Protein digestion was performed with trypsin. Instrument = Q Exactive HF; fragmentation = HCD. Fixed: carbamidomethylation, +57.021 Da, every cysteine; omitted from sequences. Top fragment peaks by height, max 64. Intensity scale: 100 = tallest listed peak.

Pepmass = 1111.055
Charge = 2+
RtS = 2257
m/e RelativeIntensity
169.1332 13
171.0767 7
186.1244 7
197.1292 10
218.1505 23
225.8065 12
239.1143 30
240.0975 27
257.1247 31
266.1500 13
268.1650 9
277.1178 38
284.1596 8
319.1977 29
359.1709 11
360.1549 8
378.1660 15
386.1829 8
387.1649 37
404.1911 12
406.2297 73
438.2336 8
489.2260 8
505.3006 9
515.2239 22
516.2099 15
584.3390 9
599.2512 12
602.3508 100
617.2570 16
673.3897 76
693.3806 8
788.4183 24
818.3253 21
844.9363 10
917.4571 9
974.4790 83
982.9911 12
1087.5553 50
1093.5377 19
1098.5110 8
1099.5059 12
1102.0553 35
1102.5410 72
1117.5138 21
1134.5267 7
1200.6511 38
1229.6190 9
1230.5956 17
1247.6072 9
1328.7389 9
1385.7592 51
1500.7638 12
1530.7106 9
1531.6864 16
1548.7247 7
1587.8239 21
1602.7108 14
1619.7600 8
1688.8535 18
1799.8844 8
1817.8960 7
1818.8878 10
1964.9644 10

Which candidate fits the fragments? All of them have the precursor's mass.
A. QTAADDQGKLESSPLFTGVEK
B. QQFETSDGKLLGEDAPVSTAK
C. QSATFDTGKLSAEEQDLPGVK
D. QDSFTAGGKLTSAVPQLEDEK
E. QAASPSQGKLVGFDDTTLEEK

QQFETSDGKLLGEDAPVSTAK, option B. Matching the b and y ions to the spectrum gives 0 for A, 27 for B, 1 for C, 0 for D and 0 for E.

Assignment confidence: 99%
Annotated peaks:
  218.1505 y2
  319.1977 y3
  406.2297 y4
  505.3006 y5
  602.3508 y6
  673.3897 y7
  788.4183 y8
  917.4571 y9
  974.4790 y10
  1087.5553 y11
  1200.6511 y12
  1328.7389 y13
  1385.7592 y14
  693.3806 y14++
  1500.7638 y15
  1587.8239 y16
  1688.8535 y17
  844.9363 y17++
  1817.8960 y18
  1964.9644 y19
  982.9911 y19++
  257.1247 b2
  404.1911 b3
  1134.5267 b10
  1247.6072 b11
  1548.7247 b14
  1619.7600 b15
  584.3390 y6-H2O
  1799.8844 y18-H2O
  239.1143 b2-H2O
  240.0975 b2-NH3
  386.1829 b3-H2O
  387.1649 b3-NH3
  515.2239 b4-H2O
  516.2099 b4-NH3
  617.2570 b5-NH3
  818.3253 b7-H2O
  1117.5138 b10-NH3
  1229.6190 b11-H2O
  1230.5956 b11-NH3
  1530.7106 b14-H2O
  1531.6864 b14-NH3
  1602.7108 b15-NH3
  1102.0553 p-H2O++
  1102.5410 p-NH3++
  169.1332 int(PV-CO)
  186.1244 int(GK)
  197.1292 int(PV)
  266.1500 int(PVS-H2O)
  268.1650 int(APV)
  277.1178 int(FE)
  284.1596 int(PVS)
  360.1549 int(FET-H2O)
  378.1660 int(FET)
  1818.8878 y18 iso1